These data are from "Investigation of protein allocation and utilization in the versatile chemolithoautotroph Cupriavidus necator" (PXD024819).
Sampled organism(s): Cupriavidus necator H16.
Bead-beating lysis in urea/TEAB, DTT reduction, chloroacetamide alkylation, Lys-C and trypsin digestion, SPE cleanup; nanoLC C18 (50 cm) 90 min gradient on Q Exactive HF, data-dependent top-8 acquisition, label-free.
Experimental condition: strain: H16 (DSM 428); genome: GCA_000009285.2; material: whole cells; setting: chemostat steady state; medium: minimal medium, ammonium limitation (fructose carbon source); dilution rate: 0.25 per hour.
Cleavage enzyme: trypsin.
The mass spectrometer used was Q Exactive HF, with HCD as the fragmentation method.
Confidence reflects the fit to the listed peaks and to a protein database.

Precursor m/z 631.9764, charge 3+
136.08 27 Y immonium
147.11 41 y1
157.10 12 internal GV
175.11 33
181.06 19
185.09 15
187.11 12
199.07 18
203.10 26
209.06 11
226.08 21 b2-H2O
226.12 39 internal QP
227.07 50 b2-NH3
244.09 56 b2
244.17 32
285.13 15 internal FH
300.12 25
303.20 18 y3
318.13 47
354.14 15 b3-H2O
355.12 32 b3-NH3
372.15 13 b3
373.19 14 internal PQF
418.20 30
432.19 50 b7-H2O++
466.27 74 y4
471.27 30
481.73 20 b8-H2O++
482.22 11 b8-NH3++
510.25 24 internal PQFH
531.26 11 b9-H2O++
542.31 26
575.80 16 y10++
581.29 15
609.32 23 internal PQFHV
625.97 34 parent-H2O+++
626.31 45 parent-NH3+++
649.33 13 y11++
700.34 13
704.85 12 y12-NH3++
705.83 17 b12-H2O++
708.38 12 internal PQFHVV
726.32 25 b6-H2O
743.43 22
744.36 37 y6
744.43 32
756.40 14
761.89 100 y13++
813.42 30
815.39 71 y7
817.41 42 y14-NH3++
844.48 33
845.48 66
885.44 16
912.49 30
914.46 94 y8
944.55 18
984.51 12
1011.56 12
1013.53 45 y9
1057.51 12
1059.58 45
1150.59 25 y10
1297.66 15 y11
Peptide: QDQPQFHVVAYDYGVK (confidence 0.99)
Molecular formula: C87H124N22O26 | Error: +0.9 ppm | Cleavages seen: 11 of 15 | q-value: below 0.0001 | Source protein: Carbamoyl phosphate synthase small chain (carA, Q0K8X8) | Protein positions: 186-201 | Neutral mass: 1892.907 Da